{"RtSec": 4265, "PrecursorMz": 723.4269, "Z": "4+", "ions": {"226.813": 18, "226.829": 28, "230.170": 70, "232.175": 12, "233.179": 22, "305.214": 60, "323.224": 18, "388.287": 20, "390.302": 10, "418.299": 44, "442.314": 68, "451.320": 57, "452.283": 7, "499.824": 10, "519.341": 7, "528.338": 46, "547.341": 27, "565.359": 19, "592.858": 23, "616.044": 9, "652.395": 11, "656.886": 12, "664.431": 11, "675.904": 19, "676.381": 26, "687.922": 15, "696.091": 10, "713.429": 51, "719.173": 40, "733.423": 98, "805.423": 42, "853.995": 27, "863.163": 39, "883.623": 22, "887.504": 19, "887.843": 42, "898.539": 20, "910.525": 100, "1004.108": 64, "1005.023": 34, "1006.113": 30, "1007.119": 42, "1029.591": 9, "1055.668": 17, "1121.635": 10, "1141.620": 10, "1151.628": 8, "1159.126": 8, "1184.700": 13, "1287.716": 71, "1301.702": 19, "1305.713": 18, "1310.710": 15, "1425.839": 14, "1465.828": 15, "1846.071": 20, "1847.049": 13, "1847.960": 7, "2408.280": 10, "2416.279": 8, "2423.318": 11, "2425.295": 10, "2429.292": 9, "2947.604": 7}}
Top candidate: [TMTpro]-LEEEIK[TMTpro]DLQEGDK[TMTpro]K[TMTpro], confident, 99%
Chemical formula: C103[13C]28H220N22[15N]8O40
Calculated monoisotopic mass: 2889.6805 Da
Mass error: -0.7 ppm
Cleavages seen: 12 of 13
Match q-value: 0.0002
Source protein: Peptidyl-prolyl cis-trans isomerase (B9G79_16630, A0A1Z3NCB3)
Position in protein: 41-54
Observed mass: 2889.678 Da
Order not fixed by the main ion series: I5-K6
Fragment assignments:
305.214 → cleaved tag
390.302 → a1
418.299 → b1
442.314 → y2++
451.320 → y1
499.824 → y3++
519.341 → a2
528.338 → y4++
547.341 → b2
592.858 → y5++
656.886 → y6++
675.904 → b6++
676.381 → b3
696.091 → y10+++
713.429 → y7++
719.173 → p-NH3++++
733.423 → b7++
805.423 → b4
853.995 → b9++
883.623 → y2
1055.668 → y4
1184.700 → y5
1425.839 → y7
1465.828 → b7
2423.318 → b13-NH3

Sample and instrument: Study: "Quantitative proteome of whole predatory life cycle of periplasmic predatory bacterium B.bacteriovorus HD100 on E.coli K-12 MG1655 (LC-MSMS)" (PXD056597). The origin of the sample is Bdellovibrio bacteriovorus HD100. The sample: strain: HD100 and K-12 MG1655; material: cell pellet; genotype: wild type; medium: Ca/HEPES buffer. The peptides result from digestion with trypsin. Recorded on Orbitrap Fusion Lumos.